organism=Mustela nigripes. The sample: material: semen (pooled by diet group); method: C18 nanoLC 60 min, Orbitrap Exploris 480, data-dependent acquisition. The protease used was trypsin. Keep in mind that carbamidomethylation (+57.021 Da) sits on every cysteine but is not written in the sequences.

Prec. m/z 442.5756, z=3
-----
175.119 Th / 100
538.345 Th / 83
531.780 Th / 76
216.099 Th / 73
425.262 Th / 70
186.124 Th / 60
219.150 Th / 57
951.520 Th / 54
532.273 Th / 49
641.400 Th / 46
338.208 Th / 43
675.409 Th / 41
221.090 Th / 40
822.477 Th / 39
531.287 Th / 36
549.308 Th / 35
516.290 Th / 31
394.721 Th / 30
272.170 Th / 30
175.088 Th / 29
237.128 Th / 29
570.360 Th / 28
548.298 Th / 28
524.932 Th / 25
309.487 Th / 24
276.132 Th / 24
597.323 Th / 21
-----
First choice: VFQEFHLHLR (0.99)
Error: +0.7 ppm | Intensity explained: 50% | Cleavages seen: 6 of 9 | Measured neutral mass: 1324.705 Da | Order not shown by the fragments: V1-Q3, H8-L9
Labelled peaks:
-----
175.119 Th / 100 (y1)
538.345 Th / 83 (y4)
531.780 Th / 76 (y8-NH3(2+))
216.099 Th / 73 (?)
425.262 Th / 70 (y3)
186.124 Th / 60 (?)
219.150 Th / 57 (a2)
951.520 Th / 54 (y7)
532.273 Th / 49 (?)
641.400 Th / 46 (?)
338.208 Th / 43 (y5(2+))
675.409 Th / 41 (y5)
221.090 Th / 40 (?)
822.477 Th / 39 (y6)
531.287 Th / 36 (y8-H2O(2+))
549.308 Th / 35 (?)
516.290 Th / 31 (?)
394.721 Th / 30 (?)
272.170 Th / 30 (?)
175.088 Th / 29 (?)
237.128 Th / 29 (?)
570.360 Th / 28 (?)
548.298 Th / 28 (?)
524.932 Th / 25 (?)
309.487 Th / 24 (?)
276.132 Th / 24 (?)
597.323 Th / 21 (?)
-----